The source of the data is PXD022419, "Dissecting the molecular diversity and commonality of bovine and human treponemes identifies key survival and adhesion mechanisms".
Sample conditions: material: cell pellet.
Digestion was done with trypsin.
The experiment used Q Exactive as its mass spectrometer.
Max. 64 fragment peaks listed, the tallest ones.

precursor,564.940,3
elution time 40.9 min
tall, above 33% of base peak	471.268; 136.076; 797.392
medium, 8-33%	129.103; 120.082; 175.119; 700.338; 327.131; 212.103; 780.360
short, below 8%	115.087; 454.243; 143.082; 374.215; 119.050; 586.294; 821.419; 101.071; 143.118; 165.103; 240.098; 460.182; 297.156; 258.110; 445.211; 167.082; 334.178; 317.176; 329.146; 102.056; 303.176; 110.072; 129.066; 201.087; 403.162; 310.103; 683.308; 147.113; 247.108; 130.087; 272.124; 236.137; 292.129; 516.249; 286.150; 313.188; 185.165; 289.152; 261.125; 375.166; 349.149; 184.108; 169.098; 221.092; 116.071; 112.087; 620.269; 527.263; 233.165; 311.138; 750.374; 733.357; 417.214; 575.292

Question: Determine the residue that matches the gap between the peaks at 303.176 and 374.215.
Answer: That is a gap of 71.039, so it matches alanine (A) (residue mass 71.037).

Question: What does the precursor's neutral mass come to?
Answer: 1691.798 Da = 3 × (m/z − 1.00728).

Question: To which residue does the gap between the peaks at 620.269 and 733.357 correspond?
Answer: For a gap of 113.088, the match is leucine or isoleucine (L/I), with residue mass 113.084.

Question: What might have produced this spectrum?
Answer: AAEQYGLYPNDPAQR [confident]

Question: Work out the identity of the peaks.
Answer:
- y4, 471.27
- Imm-Y, 136.08
- y7, 797.39
- y1, 175.12
- y6, 700.34
- PND internal, 327.13
- PN internal, 212.10
- y7-NH3, 780.36
- a2, 115.09
- y4-NH3, 454.24
- b2, 143.08
- y3, 374.22
- y5, 586.29
- Imm-Q, 101.07
- EQ-H2O internal, 240.10
- PAQ internal, 297.16
- EQ internal, 258.11
- YGL internal, 334.18
- AEQ internal, 329.15
- Imm-E, 102.06
- y2, 303.18
- AE internal, 201.09
- y6-NH3, 683.31
- b3, 272.12
- y4++, 236.14
- QY internal, 292.13
- y2-NH3, 286.15
- YP internal, 261.13
- YPN internal, 375.17
- QYG internal, 349.15
- PN-CO internal, 184.11
- PA internal, 169.10
- YG internal, 221.09
- Imm-R-NH3, 112.09
- b6, 620.27
- AEQ-H2O internal, 311.14
- b7, 733.36

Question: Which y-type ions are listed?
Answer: y1, y2, y3, y4, y5, y6 and y7.

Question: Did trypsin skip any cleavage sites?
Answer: The peptide contains none.

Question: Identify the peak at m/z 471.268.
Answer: That's y4 at m/z 471.268, in other words the last 4 residues (PAQR), charge 1+.